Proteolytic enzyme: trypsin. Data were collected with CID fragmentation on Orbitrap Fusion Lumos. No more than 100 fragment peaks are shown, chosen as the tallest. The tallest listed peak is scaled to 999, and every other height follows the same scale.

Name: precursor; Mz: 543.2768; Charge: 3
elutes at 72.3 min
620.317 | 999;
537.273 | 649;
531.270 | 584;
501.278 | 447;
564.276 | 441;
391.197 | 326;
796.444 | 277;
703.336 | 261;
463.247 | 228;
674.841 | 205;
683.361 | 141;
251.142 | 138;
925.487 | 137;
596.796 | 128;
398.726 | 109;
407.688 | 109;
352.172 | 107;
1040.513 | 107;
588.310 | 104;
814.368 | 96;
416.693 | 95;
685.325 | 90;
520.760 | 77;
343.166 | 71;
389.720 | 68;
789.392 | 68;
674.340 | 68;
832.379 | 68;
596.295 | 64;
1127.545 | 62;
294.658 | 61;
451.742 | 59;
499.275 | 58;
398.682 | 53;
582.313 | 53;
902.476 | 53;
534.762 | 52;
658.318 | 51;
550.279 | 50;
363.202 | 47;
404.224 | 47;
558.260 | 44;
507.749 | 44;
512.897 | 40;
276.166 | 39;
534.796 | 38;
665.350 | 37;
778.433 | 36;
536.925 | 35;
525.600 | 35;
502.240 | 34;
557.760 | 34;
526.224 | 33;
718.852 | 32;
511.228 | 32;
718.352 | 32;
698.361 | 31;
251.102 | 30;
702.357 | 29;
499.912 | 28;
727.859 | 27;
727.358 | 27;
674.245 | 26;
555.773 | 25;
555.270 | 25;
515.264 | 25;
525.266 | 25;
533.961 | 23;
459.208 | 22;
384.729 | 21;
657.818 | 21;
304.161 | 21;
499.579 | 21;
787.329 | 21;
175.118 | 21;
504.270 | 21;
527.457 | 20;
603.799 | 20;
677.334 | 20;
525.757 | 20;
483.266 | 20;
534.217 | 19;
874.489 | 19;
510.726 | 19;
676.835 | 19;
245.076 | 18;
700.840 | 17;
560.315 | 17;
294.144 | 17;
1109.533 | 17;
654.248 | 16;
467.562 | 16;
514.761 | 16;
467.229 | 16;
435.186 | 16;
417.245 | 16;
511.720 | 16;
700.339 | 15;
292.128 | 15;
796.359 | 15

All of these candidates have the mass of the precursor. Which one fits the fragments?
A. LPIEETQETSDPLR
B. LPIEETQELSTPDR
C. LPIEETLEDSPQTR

C fits best. Series b and y, matched ions: 3 for A, 3 for B and 17 for C.

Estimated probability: 0.95
Identified fragments: 175.118 (y1) | 276.166 (y2) | 404.224 (y3) | 501.278 (y4) | 251.142 (y4++) | 588.310 (y5) | 294.658 (y5++) | 703.336 (y6) | 352.172 (y6++) | 832.379 (y7) | 416.693 (y7++) | 582.313 (b5) | 683.361 (b6) | 796.444 (b7) | 925.487 (b8) | 1040.513 (b9) | 1127.545 (b10) | 483.266 (y4-H2O) | 685.325 (y6-H2O) | 343.166 (y6-H2O++) | 814.368 (y7-H2O) | 407.688 (y7-H2O++) | 700.339 (y12-H2O++) | 665.350 (b6-H2O) | 778.433 (b7-H2O) | 1109.533 (b10-H2O) | 537.273 (prec-H2O+++) | 459.208 (int TLED) | 700.840 (y12-H2O++ iso1)